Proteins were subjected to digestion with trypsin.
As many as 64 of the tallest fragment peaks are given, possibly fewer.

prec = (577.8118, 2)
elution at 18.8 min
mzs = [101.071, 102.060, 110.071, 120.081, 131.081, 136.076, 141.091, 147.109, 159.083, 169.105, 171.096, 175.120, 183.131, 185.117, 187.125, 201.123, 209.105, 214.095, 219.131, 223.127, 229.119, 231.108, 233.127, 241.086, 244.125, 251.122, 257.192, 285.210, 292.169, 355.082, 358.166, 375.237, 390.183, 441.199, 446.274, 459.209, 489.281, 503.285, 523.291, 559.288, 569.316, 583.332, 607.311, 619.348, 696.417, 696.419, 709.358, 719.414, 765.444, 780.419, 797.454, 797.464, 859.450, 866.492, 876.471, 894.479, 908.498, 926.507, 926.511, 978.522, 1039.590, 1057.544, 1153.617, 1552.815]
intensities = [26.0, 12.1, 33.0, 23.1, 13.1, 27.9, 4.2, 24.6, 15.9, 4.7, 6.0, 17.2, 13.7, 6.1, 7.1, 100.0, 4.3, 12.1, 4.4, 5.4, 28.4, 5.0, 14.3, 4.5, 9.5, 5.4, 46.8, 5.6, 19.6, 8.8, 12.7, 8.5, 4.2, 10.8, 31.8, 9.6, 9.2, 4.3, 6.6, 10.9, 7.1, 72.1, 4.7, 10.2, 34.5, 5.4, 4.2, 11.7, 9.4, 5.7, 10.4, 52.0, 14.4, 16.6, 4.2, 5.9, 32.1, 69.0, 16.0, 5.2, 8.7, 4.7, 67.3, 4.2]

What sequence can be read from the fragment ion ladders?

The precursor ion at m/z 577.8118 carries charge 2+, so its neutral mass is 1153.609 Da.

y series, read from the C-terminus, beginning at water plus a proton (19.018):
y1 175.120: +156.102 = R
y3 375.237: +200.117 = tentatively L/I + S, or T + V, order unknown
y4 446.274: +71.037 = A
y5 583.332: +137.058 = H
y6 696.417: +113.085 = L/I
y7 797.464: +101.047 = T
y8 926.507: +129.043 = E
y9 1039.590: +113.083 = L/I
What remains between the final y ion and the whole peptide (MH+)? 115.03 = D

b series (read from the N-terminus; start 1.007, a proton):
b2 229.119: +228.112 = tentatively D + L/I, or E + V, or M + P, order unknown
b3 358.166: +129.047 = E
b4 459.209: +101.043 = T
b6 709.358: +250.149 = tentatively H + L/I, order unknown

Combined: DLETLHA[gap 200.117]R. These steps give only the mass of each gap. L is written for L/I.

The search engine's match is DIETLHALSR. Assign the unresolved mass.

Gap 200.117 -> LS (200.116)
The peptide's calculated mass is 1153.609 Da.

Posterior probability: 0.99
Assignments: 175.120 is y1, 375.237 is y3, 446.274 is y4, 583.332 is y5, 292.169 is y5 2+, 696.417 is y6, 797.464 is y7, 926.507 is y8, 1039.590 is y9, 229.119 is b2, 358.166 is b3, 459.209 is b4, 709.358 is b6, 908.498 is y8-H2O, 441.199 is b4-H2O, 201.123 is a2, 209.105 is int(HA), 110.071 is H immonium